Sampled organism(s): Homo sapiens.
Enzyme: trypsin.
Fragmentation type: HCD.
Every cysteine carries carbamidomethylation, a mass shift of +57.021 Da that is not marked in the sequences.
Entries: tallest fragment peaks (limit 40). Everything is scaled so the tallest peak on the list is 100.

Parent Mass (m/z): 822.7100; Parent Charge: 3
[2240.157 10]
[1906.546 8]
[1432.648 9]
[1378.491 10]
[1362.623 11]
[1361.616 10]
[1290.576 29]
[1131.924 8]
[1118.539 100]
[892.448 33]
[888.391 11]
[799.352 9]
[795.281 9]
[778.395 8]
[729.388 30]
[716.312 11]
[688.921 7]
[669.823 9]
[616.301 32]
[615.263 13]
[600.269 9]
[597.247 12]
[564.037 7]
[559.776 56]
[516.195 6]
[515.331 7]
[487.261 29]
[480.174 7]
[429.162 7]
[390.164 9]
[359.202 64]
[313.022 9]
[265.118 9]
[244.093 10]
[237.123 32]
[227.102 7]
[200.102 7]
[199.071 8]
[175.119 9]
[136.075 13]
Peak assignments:
  175.119 y1 +R
  359.202 y3 +PS
  487.261 y4 +Q
  616.301 y5 +E
  729.388 y6 +L
  892.448 y7 +Y
  1118.539 y9 +PE
  559.776 y9^2
  1290.576 y11 +GD
  1361.616 y12 +A
  1432.648 y13 +A
  199.071 b2-H2O
  429.162 b4-H2O
  516.195 b5-H2O
  615.263 b6-H2O
  716.312 b7-H2O
  888.391 b9-H2O
  200.102 internal AQ
  227.102 internal PE
  244.093 internal AGD
  390.164 internal PEY
  136.075 immonium Y
  1362.623 y12 13C
ID: ESETSVTTAQAAGDPEYLEQPSR - 90%
PTMs: none
Elemental formula: C102H160N28O43
Calculated mass: 2465.1194 Da
Precursor error: -4.6 ppm
Backbone bonds with an ion: 10 of 22
Protein: Ubiquitin carboxyl-terminal hydrolase 25 (USP25, Q9UHP3)
Protein's organism: Homo sapiens
Neutral mass: 2465.108 Da